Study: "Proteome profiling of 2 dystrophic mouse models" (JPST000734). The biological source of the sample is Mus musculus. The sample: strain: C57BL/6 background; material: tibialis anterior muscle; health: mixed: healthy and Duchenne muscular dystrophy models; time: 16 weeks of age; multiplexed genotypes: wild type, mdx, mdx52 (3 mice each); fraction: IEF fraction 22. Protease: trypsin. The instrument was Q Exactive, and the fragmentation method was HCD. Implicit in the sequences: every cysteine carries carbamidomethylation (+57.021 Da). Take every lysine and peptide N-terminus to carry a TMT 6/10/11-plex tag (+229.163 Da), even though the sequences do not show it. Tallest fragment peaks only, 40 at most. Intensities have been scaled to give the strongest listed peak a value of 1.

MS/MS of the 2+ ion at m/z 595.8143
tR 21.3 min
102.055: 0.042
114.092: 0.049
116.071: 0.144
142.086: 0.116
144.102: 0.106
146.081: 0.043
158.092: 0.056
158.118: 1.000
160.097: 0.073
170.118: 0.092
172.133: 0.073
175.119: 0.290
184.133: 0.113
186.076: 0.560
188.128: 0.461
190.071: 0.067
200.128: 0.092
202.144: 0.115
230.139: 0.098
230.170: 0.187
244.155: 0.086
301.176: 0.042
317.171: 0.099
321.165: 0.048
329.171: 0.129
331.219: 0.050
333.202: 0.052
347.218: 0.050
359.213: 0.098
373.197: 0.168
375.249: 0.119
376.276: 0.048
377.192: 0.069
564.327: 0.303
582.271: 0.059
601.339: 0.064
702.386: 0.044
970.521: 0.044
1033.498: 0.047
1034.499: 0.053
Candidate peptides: {"ELETAQDR": "fairly high"}
Modifications: only the fixed ones
Chemical formula: C46[13C]4H84N13[15N]O19
Explained intensity: 15%
Bond coverage: 4 of 7
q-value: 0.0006
Protein: Nucleoprotein TPR (Tpr, F6ZDS4)
Protein's organism: Mus musculus
Peak identities: y1 = 175.119; b1 = 359.213; b3 = 601.339; b4 = 702.386; y1-NH3 = 158.092; a1 = 331.219; immonium E = 102.055; whole tag = 230.170